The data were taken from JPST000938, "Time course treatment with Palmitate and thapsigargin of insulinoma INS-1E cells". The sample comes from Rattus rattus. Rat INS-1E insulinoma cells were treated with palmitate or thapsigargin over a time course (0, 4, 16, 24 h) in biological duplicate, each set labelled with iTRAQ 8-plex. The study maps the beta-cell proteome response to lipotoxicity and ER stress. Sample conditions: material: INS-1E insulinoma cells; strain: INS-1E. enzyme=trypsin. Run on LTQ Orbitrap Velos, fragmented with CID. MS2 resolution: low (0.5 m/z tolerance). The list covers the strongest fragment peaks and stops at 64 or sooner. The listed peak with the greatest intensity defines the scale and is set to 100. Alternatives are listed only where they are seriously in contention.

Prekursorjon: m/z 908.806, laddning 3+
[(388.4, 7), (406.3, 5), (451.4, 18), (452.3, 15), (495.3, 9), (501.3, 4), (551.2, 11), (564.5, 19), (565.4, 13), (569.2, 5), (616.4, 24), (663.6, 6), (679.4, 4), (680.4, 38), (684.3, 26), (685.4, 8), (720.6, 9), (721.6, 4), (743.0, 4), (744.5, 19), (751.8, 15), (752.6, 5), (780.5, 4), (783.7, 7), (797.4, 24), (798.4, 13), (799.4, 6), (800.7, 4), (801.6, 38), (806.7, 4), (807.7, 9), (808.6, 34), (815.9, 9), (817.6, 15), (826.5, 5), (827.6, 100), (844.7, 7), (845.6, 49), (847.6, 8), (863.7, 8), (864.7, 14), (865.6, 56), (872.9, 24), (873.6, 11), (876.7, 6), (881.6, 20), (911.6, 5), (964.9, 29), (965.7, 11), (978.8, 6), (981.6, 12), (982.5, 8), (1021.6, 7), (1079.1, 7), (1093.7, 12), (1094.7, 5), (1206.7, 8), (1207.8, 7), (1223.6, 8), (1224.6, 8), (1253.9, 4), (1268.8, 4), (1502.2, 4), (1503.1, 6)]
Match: [Acetyl]-M[Oxidation]ESYDIIANQPVVIDNGSGVIK[iTRAQ8plex]
Match confidence: secure
Backbone bonds with an ion: 15 of 21 | Order taken from the database: M1-S3, I7-A8, P11-V13, G17-S18
Interpreted peaks: [(406.3, "b3"), (451.4, "y1"), (551.2, "b4-H2O"), (564.5, "y2"), (569.2, "b4"), (663.6, "y3"), (684.3, "b5"), (685.4, "b5 iso1"), (720.6, "y4"), (721.6, "y4 iso1"), (751.8, "y12++"), (797.4, "b6"), (798.4, "b6 iso1"), (806.7, "y13-H2O++"), (807.7, "y5 or b14-H2O++"), (815.9, "y13++"), (847.6, "y6-NH3"), (863.7, "y14-H2O++"), (864.7, "y6"), (872.9, "y14++"), (964.9, "y16++"), (978.8, "y7"), (981.6, "b8"), (982.5, "b8 iso1"), (1093.7, "y8"), (1094.7, "y8 iso1"), (1206.7, "y9"), (1207.8, "y9 iso1"), (1223.6, "b10"), (1224.6, "b10 iso1")]